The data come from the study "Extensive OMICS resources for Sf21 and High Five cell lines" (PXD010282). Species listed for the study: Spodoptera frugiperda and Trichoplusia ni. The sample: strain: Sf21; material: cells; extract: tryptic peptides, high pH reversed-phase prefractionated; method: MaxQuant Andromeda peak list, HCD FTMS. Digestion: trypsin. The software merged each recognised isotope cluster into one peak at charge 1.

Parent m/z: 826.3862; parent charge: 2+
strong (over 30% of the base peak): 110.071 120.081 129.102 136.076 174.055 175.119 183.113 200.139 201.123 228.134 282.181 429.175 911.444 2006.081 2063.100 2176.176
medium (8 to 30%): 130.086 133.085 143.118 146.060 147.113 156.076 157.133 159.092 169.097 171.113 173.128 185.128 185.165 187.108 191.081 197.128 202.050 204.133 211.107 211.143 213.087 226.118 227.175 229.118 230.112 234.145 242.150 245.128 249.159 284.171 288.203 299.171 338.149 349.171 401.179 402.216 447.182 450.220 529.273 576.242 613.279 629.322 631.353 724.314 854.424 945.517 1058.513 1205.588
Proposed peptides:
#1 EVW(+31.99)FFGLQYTDSK (confidence 0.90)
Calculated mass: 1650.7566 Da
Mass error: +0.8 ppm
Neutral mass: 1650.758 Da
Identified fragments:
ion	m/z
immonium F	120.081
y1-H2O	129.102
y1-NH3	130.086
immonium Y	136.076
y1	147.113
immonium W	159.092
a2	201.123
b2-H2O	211.107
b2	229.118
y2	234.145
internal GLQ	299.171
y3	349.171
b3-H2O	429.175
b3	447.182
y4	450.220
b4-H2O	576.242
y5	613.279
y6-NH3	724.314
y7	854.424
y9	1058.513
y10	1205.588